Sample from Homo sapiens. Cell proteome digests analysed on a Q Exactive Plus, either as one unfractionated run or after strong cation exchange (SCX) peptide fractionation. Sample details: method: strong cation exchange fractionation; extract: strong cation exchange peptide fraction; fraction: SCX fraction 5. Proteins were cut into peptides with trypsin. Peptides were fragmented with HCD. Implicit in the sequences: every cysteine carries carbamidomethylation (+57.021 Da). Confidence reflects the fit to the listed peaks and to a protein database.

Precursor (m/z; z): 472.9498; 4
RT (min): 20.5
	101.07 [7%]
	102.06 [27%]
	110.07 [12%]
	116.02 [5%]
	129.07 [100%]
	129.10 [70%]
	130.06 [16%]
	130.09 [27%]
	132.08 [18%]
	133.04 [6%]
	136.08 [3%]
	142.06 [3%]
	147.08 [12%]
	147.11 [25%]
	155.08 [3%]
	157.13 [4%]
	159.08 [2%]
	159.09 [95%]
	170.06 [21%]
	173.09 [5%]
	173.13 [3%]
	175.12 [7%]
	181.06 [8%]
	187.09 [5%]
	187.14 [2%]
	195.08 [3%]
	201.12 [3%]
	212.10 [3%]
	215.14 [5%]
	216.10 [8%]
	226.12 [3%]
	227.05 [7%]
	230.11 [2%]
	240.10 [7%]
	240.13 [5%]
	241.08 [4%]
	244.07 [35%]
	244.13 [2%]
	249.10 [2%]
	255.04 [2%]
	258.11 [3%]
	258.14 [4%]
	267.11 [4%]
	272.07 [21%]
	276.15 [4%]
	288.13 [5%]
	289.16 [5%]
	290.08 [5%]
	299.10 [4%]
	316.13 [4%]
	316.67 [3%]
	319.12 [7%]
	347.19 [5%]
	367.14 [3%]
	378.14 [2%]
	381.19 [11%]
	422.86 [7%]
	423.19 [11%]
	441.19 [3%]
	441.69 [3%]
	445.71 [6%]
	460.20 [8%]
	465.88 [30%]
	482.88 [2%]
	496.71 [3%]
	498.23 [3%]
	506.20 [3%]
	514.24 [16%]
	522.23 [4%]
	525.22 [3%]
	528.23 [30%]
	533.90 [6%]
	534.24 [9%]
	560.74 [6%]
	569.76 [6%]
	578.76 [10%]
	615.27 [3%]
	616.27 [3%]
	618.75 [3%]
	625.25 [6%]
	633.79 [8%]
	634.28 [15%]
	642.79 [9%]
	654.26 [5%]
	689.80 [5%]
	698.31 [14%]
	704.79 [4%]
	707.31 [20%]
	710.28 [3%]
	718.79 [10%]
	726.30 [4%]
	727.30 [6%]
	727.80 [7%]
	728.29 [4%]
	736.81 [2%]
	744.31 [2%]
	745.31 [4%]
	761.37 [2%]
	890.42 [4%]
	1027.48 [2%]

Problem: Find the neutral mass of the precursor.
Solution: In daltons, 1887.770, from (m/z − 1.00728) × 4.

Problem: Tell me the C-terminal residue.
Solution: Lysine, i.e. K.

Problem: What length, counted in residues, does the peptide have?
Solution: 14 amino acid residues.

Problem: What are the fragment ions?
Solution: Imm-W 159.09; y1-H2O 129.10; a1 102.06; y1-NH3 130.09; y1 147.11; b2-H2O 272.07; y11(2+) 707.31; y8(2+) 514.24; y10-NH3(2+) 634.28; y11-H2O(2+) 698.31; Imm-H 110.07; y6(2+) 381.19; y9(2+) 578.76; y10(2+) 642.79; y12(3+) M+1 534.24; y10-H2O(2+) 633.79; Imm-Q 101.07; Imm-C(cam) 133.04; y9-H2O(2+) 569.76; y7(2+) 445.71; y12(3+) 533.90; b2 290.08; y3 347.19; y2-H2O 258.14; y7 890.42; y2 276.15; y5(2+) 316.67; y6 761.37; y8 1027.48

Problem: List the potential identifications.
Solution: ECWEQEHEEREAEK 0.99